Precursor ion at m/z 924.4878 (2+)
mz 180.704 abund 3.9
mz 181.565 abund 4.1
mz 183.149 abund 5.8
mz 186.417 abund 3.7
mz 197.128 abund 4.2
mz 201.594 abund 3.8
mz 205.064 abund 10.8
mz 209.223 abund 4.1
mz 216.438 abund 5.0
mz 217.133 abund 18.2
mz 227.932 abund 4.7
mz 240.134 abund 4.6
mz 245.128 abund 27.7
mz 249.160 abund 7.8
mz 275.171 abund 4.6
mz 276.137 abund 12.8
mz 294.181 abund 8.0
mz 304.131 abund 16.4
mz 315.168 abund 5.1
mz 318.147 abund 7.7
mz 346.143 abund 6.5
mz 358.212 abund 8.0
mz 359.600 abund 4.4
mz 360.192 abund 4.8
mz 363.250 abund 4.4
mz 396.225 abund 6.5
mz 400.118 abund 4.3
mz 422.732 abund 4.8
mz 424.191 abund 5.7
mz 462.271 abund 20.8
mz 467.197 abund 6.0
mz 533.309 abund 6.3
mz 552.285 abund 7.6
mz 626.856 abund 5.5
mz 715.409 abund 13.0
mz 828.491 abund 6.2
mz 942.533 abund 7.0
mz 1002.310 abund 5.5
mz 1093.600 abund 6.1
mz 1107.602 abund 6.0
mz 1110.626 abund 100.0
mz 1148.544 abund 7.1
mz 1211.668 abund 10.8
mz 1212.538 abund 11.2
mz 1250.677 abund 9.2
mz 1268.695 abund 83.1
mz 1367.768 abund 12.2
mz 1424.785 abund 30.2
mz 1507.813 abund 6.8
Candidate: YLM(+15.99)GVGTPANILNAIER
Confidence: 99%
Mods: oxidation on M3 | Chemical formula: C81H134N22O25S | Precursor mass error: -0.0 ppm | Bond coverage: 8 of 16 | Order not shown by the fragments: Y1-M3, P8-A9, L12-R17
Assignments: 1110.63 -> y10, 1268.70 -> y12, 1424.79 -> y14, 304.13 -> int M(+15.99)GV, 715.41 -> y6, 1367.77 -> y13, 205.06 -> int M(+15.99)G, 1211.67 -> y11, 1250.68 -> y12-H2O, 249.16 -> a2, 318.15 -> int LM(+15.99)G, 942.53 -> y8, 1507.81 -> y15-CH4SO, 396.23 -> int PANI, 828.49 -> y7, 1093.60 -> y10-NH3, 424.19 -> b3, 315.17 -> int GVGT, 360.19 -> b3-CH4SO

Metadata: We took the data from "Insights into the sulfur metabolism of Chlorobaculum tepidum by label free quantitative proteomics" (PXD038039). The sample was prepared from Chlorobaculum tepidum TLS. Sample details: material: whole cell lysate; time: 40 hours post incubation. The digest was prepared with trypsin. Ion dissociation was performed by HCD.